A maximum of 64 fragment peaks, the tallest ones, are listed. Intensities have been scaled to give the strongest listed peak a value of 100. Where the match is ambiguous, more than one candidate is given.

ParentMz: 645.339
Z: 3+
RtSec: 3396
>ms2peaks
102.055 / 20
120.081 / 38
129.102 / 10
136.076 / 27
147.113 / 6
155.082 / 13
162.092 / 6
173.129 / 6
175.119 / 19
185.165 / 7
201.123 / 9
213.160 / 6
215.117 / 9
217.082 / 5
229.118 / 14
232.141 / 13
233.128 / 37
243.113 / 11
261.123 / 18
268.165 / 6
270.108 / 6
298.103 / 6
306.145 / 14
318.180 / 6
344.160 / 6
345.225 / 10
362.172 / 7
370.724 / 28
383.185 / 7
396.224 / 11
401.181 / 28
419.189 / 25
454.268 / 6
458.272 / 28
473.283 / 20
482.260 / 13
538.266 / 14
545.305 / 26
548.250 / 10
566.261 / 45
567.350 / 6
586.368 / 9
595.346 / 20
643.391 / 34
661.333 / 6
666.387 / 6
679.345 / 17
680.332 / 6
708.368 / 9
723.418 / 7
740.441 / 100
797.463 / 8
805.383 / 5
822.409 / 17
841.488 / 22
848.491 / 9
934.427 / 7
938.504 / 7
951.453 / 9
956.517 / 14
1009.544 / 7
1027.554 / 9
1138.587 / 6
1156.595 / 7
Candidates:
1. [Acetyl]-AFTGFIVEADTPGIQIGR | 0.99
Mods: acetylation on the N-terminus | Calculated monoisotopic mass: 1932.9945 Da | Matched intensity: 74% | Cleavages seen: 16 of 17 | Protein match: Medium-chain specific acyl-CoA dehydrogenase, mitochondrial (ACADM, P11310) | Protein's organism: Homo sapiens | Order taken from the database: A1-F2
What each peak is:
y1 175.119
y2 232.141
y3 345.225
y4 473.283
y5 586.368
y6 643.391
y7 740.441
y7++ 370.724
y8 841.488
y9 956.517
y10 1027.554
y11 1156.595
b2 261.123
b3 362.172
b4 419.189
b5 566.261
b6 679.345
y2-NH3 215.117
y7-NH3 723.418
y9-H2O 938.504
y10-H2O 1009.544
y11-H2O 1138.587
b2-H2O 243.113
b3-H2O 344.160
b4-H2O 401.181
b5-H2O 548.250
b6-H2O 661.333
a2 233.128
a5 538.266
internal PG 155.082
internal IV-CO 185.165
internal VE-CO 201.123
internal IV 213.160
internal DT 217.082
internal VE 229.118
internal PGI 268.165
internal FTG 306.145
internal GFI 318.180
internal PGIQ 396.224
immonium E 102.055
immonium F 120.081

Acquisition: Sample organism: Homo sapiens. Sample conditions: material: ejaculated spermatozoa. enzyme=trypsin. Precursor fragmentation: HCD.